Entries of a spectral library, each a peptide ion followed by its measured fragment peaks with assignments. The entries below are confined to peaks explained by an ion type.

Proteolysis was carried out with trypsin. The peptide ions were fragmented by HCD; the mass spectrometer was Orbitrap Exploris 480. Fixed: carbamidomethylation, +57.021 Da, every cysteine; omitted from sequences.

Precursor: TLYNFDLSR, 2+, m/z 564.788
1. 120.080=35 [imm(F)]
2. 136.076=351 [imm(Y)]
3. 158.092=22 [y1-NH3]
4. 175.119=94 [y1]
5. 187.144=999 [a2]
6. 215.139=186 [b2]
7. 245.124=22 [y2-NH3]
8. 262.118=25 [internal-NF]
9. 262.152=49 [y2]
10. 278.114=76 [internal-YN]
11. 375.235=161 [y3]
12. 377.145=22 [internal-NFD]
13. 378.202=18 [b3]
14. 490.263=93 [y4]
15. 540.209=20 [internal-YNFD]
16. 620.308=17 [y5-NH3]
17. 637.332=165 [y5]
18. 734.346=66 [y6-NH3]
19. 751.374=333 [y6]
20. 896.426=24 [y7-H2O]
21. 897.407=51 [y7-NH3]
22. 914.436=692 [y7]
23. 1027.519=26 [y8]
Assignment confidence: 0.99

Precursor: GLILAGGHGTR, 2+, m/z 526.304
1. 143.118=275 [a2]
2. 171.113=265 [b2]
3. 175.119=42 [y1]
4. 199.180=127 [internal-LI-CO]
5. 227.175=87 [internal-LI]
6. 242.152=62 [internal-LAG]
7. 264.136=17 [y5^2]
8. 284.197=444 [b3]
9. 292.649=55 [y6^2]
10. 328.168=130 [y7^2]
11. 333.189=54 [y3]
12. 355.235=63 [internal-ILAG]
13. 369.288=17 [a4]
14. 384.709=141 [y8^2]
15. 397.282=43 [b4]
16. 441.253=70 [y9^2]
17. 453.222=24 [y4-NH3]
18. 470.247=41 [y4]
19. 497.794=17 [y10^2]
20. 567.260=17 [y6-NH3]
21. 584.290=575 [y6]
22. 638.302=40 [y7-NH3]
23. 655.327=999 [y7]
24. 751.385=30 [y8-NH3]
25. 768.411=596 [y8]
26. 881.493=150 [y9]
Assignment confidence: 0.99

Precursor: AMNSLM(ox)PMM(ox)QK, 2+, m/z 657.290
1. 129.102=624 [y1-H2O]
2. 130.086=251 [y1-NH3]
3. 147.113=531 [y1]
4. 175.090=683 [a2]
5. 203.085=282 [b2]
6. 258.145=106 [y2-NH3]
7. 315.168=119 [internal-NSL]
8. 317.129=118 [b3]
9. 422.208=200 [y3]
10. 586.301=387 [y5-CH4SO]
11. 650.300=999 [y5]
12. 733.337=307 [y6-CH4SO]
13. 797.330=266 [y6]
14. 846.426=120 [y7-CH4SO]
15. 933.456=231 [y8-CH4SO]
16. 997.457=115 [y8]
17. 1047.493=177 [y9-CH4SO]
Assignment confidence: 0.85
Close rivals: AMNSLM(ox)PM(ox)MQK (0.15)